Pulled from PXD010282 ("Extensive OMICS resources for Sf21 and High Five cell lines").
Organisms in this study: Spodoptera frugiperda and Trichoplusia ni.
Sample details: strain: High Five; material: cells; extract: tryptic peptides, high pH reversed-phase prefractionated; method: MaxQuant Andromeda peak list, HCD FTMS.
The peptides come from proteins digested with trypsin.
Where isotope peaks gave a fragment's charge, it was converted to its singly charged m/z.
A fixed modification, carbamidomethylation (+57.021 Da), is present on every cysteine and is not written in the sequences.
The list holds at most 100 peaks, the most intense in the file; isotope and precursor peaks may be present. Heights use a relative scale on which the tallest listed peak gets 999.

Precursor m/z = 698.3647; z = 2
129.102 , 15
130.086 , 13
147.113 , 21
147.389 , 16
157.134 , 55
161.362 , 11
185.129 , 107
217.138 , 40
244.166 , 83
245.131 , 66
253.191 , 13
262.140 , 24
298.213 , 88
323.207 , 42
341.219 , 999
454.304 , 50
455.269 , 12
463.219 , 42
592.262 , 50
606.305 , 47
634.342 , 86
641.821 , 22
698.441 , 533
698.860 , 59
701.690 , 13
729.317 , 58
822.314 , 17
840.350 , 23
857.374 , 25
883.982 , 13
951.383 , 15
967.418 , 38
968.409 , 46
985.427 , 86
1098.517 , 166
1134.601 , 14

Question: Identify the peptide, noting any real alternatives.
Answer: LALLQQHESNDK
Posterior probability: 0.99
Close rivals: none in contention

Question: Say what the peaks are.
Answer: 129.102 [y1-H2O], 130.086 [y1-NH3], 147.113 [y1], 157.134 [a2], 185.129 [b2], 262.140 [y2], 298.213 [b3], 463.219 [y4], 592.262 [y5], 606.305 [y10^2+], 641.821 [y11^2+], 729.317 [y6], 840.350 [y7-NH3], 857.374 [y7], 967.418 [y8-H2O], 968.409 [y8-NH3], 985.427 [y8], 1098.517 [y9], 1134.601 [b10]

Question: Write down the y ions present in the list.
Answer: y1, y2, y4, y5, y6, y7, y8, y9, y10 and y11.

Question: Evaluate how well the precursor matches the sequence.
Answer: Against the calculated m/z of 698.3650, the error is -0.4 ppm.